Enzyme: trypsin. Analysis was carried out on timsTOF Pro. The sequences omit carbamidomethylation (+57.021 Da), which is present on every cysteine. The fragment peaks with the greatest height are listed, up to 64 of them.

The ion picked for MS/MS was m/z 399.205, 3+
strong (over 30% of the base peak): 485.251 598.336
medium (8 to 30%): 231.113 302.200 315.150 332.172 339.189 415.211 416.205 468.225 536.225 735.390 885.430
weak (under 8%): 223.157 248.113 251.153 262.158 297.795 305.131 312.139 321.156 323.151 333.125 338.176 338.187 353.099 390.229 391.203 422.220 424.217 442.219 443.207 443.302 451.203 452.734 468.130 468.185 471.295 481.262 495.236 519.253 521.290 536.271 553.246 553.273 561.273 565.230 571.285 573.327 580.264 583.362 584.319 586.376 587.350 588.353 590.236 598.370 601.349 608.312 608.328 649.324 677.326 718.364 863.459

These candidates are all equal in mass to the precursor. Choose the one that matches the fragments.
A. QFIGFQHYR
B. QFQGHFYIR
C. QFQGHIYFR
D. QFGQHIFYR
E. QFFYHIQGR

Candidate D.

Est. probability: 99%
Peak labels: {"internal-HI-CO": 223.157, "internal-HI": 251.153, "b3-H2O": 315.150, "y2-NH3": 321.156, "y2": 338.187, "b4-H2O": 443.207, "y3-NH3": 468.225, "y3": 485.251, "b5-H2O": 580.264, "y4": 598.336, "y5-NH3": 718.364, "y5": 735.390, "y6": 863.459}